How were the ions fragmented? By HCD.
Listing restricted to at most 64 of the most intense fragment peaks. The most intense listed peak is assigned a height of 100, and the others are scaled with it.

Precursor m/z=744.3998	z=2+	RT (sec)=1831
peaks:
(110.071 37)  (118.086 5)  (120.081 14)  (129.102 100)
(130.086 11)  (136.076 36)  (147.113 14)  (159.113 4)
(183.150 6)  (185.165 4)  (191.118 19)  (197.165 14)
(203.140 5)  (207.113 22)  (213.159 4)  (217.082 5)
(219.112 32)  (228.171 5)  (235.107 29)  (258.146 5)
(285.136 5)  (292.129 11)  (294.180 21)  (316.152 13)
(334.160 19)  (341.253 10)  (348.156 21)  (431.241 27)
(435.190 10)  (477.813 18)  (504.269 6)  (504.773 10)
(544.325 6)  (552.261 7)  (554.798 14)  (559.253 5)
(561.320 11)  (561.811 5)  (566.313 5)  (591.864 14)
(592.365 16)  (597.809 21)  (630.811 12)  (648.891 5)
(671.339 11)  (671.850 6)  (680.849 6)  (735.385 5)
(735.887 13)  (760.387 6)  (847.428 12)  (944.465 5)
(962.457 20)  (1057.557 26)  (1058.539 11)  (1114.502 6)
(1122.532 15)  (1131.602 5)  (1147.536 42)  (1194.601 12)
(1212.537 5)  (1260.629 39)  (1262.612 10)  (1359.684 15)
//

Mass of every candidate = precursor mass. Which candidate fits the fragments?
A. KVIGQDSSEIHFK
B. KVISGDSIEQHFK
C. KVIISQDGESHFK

KVIGQDSSEIHFK, listed as A. Matched b and y ions stand at 18 for A, 13 for B and 13 for C.

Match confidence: 0.99
Annotated peaks: 129.102 -> y1-H2O; 1147.536 -> y10; 1260.629 -> y11; 110.071 -> immonium H; 431.241 -> y3; 1057.557 -> b10; 294.180 -> y2; 597.809 -> b11++; 962.457 -> y8; 1359.684 -> y12; 120.081 -> immonium F; 147.113 -> y1; 735.887 -> precursor-NH3++; 630.811 -> y11++; 847.428 -> y7; 1194.601 -> b11; 671.339 -> b12++; 130.086 -> y1-NH3; 341.253 -> b3; 544.325 -> y4; 760.387 -> y6; 285.136 -> internal-HF; 217.082 -> internal-SE; 944.465 -> b9; 735.385 -> precursor-H2O++; 228.171 -> b2; 213.159 -> internal-VI; 185.165 -> internal-VI-CO